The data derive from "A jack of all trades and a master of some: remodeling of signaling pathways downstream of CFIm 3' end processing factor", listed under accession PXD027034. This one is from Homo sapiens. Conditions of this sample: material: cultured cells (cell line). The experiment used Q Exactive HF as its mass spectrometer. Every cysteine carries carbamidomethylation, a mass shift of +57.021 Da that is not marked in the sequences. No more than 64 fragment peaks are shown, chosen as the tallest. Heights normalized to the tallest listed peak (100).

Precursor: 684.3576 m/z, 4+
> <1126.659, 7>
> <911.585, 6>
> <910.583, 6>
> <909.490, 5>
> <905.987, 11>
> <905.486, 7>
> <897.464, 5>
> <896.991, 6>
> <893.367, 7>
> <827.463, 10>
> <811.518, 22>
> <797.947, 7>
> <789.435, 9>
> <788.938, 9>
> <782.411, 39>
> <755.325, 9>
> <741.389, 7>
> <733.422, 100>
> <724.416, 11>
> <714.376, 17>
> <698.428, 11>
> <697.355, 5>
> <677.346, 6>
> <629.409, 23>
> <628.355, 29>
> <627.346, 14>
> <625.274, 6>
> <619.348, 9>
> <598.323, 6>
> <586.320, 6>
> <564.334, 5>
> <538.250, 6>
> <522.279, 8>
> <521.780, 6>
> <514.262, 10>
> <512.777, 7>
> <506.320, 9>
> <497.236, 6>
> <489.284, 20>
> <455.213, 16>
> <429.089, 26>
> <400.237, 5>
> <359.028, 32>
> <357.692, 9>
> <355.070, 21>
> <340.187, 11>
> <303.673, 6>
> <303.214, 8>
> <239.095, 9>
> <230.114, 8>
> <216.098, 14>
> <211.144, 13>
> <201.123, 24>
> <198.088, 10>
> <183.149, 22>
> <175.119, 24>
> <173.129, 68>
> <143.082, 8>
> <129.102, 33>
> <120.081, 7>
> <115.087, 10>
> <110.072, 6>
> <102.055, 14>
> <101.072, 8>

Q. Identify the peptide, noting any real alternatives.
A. {"TVKQEQINTEPLEDTVLS[+79.9663]PTKKR": "very strong"}

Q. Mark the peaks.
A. 101.072 -> imm. Q, 102.055 -> imm. E, 173.129 -> a2, 175.119 -> y1, 183.149 -> int. PL-CO, 198.088 -> int. NT-H2O, 201.123 -> b2, 211.144 -> int. PL, 216.098 -> int. NT, 303.214 -> y2, 340.187 -> int. EPL, 357.692 -> b6^2, 455.213 -> int. PLED, 506.320 -> y9-H3PO4^2, 512.777 -> b9-H2O^2, 514.262 -> int. KQEQ, 521.780 -> b9^2, 586.320 -> b5, 628.355 -> y11-H3PO4^2, 629.409 -> y5, 677.346 -> y11^2, 697.355 -> b6-NH3, 698.428 -> y6-H3PO4, 714.376 -> b6, 733.422 -> y13-H3PO4^2, 782.411 -> y13^2, 797.947 -> y14-H3PO4^2, 811.518 -> y7-H3PO4, 827.463 -> b7, 897.464 -> y15^2, 905.486 -> y16-H3PO4^2, 905.987 -> y16-H3PO4^2+i, 909.490 -> y7, 910.583 -> y8-H3PO4, 911.585 -> y8-H3PO4+i, 1126.659 -> y10-H3PO4

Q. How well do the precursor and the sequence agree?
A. Compared with the calculated m/z (684.3560), the error amounts to +2.3 ppm.